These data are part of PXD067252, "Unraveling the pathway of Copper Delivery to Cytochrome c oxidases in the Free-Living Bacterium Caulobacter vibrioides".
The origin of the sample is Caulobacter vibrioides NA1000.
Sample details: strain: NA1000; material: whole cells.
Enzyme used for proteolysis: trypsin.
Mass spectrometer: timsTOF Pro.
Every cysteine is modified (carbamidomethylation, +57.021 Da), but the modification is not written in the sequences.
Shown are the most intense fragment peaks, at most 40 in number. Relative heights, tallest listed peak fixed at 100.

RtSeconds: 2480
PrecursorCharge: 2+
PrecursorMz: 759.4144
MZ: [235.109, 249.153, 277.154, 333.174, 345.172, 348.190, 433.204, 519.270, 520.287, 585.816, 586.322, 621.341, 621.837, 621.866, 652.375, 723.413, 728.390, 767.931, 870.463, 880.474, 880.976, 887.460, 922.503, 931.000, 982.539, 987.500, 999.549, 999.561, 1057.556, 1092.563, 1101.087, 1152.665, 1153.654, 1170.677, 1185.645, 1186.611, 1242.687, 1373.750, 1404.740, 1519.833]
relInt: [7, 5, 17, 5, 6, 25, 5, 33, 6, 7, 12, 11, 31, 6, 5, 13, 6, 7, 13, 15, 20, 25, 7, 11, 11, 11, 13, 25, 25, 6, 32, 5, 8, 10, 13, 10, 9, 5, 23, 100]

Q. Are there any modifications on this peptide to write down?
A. None to report.

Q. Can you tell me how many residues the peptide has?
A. 12 amino acid residues.

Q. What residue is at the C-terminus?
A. Residue: lysine (K).

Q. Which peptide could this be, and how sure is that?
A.
1) LYALGIRPDWWK (very high, 99%)

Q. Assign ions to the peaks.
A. 277.154 -> b2; 348.190 -> b3; 519.270 -> y3; 621.341 -> y10++; 982.539 -> b9-NH3; 999.561 -> b9; 1057.556 -> y8; 1185.645 -> b10; 1404.740 -> y11

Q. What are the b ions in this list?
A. b2, b3, b9 and b10.

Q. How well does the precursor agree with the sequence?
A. Error -3.2 ppm vs. calculated m/z 759.4168.